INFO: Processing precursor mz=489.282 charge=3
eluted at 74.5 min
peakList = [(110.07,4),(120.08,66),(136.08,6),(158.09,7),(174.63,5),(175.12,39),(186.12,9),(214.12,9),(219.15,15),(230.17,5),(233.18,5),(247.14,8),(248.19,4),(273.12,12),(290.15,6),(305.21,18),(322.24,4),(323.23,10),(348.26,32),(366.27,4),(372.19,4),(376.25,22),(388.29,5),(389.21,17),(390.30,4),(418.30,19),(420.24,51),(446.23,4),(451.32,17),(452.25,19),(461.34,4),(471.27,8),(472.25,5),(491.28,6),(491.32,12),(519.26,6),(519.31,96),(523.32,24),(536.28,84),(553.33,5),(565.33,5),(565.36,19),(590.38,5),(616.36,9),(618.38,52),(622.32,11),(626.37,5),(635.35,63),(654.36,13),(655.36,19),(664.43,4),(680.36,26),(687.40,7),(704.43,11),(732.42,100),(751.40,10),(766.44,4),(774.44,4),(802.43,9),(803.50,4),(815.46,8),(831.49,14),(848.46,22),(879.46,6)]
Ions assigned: 175.12 y1 +R | 290.15 y2 +D | 389.21 y3 +V | 536.28 y4 +F | 635.35 y5 +V | 848.46 y7 +NV | 420.24 b1 +[+304.2071]-D | 519.31 b2 +V | 618.38 b3 +V | 732.42 b4 +N | 831.49 b5 +V | 158.09 y1-NH3 | 273.12 y2-NH3 | 372.19 y3-NH3 | 519.26 y4-NH3 | 491.32 a2 | 590.38 a3 | 704.43 a4 | 803.50 a5 | 186.12 internal VN-CO | 214.12 internal VN | 219.15 internal VF-CO | 247.14 internal VF | 120.08 Imm-F | 305.21 intact tag
Proposed peptide: [+304.2071]-DVVNVVFVDR (confidence 0.99)
PTMs: a TMTpro tag on the N-terminus
Calculated mass: 1464.8261 Da
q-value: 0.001
From protein: Ferredoxin-2, mitochondrial (Fdx2, A6JNN6)
Species: Rattus norvegicus
Neutral mass: 1464.824 Da
Order taken from the database: none

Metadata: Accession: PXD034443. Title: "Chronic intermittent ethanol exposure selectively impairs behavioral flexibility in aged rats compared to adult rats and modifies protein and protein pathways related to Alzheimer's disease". Material from Rattus norvegicus was analysed. Conditions of this sample: material: hippocampus; time: aged (70 weeks old at start); tmt mix: ethanol gavage and water gavage rats; fraction: 1. Cleaved with trypsin. Instrument = Q Exactive HF.